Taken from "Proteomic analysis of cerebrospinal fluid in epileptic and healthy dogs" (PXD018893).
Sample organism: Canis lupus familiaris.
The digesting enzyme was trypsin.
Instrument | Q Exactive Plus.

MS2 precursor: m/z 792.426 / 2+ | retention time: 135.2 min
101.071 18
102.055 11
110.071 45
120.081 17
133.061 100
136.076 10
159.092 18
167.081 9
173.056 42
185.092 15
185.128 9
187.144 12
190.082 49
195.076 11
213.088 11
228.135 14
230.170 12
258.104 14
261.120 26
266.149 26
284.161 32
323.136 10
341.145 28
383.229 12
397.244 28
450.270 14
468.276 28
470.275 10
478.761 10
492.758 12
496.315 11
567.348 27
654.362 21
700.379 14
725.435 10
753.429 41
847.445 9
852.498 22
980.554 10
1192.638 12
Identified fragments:
- 101.071: imm. Q
- 102.055: imm. E
- 133.061: y1+
- 159.092: imm. W
- 167.081: internal PS-H2O
- 173.056: y2-NH3+
- 185.092: internal PS
- 185.128: internal LA
- 190.082: y2+
- 228.135: internal VQ
- 261.120: y3+
- 266.149: b3-H2O+
- 284.161: b3+
- 383.229: b4+
- 397.244: internal PSVL
- 470.275: internal VLAW
- 496.315: b5+
- 567.348: b6+
- 654.362: internal PSVLAW
- 725.435: a7+
- 753.429: b7+
- 852.498: b8+
- 980.554: b9+
- 1192.638: b11-H2O+
Top hit: VPSVLAWVQETIAGN [high, 99%]
Calculated mass: 1582.8355 Da
Intensity explained: 69%
Observed mass: 1582.837 Da